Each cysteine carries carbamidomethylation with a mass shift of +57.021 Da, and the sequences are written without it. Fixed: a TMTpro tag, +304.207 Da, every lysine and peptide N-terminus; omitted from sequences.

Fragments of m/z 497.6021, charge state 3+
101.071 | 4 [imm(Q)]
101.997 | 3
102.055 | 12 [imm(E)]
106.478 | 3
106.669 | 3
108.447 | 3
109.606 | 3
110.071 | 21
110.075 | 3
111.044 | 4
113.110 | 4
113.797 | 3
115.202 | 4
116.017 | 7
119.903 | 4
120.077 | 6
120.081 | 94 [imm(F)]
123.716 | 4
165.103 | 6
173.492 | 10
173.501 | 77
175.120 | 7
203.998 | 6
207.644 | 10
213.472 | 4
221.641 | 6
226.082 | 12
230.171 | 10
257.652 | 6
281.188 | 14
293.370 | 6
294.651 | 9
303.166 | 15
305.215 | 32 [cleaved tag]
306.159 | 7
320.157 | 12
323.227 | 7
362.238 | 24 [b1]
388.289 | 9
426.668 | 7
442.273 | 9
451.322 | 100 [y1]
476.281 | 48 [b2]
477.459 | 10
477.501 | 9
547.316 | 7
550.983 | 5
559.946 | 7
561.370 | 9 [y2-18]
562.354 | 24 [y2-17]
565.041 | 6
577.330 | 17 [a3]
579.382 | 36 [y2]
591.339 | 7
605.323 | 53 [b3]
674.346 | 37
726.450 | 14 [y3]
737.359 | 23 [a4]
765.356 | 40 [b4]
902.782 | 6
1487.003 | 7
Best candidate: GNECFQK - 99%
Chemical formula: C52[13C]14H105N13[15N]4O19S | Precursor error: +0.0 ppm | Explained intensity: 55% | Bonds covered: 6 of 6 | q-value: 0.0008 | Organism: Mus musculus | Stretches of unproven order: none

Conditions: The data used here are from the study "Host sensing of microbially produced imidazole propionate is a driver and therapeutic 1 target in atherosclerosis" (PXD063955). Sample organism: Mus musculus. Digestion was done with trypsin. Instrument: Orbitrap Fusion, HCD.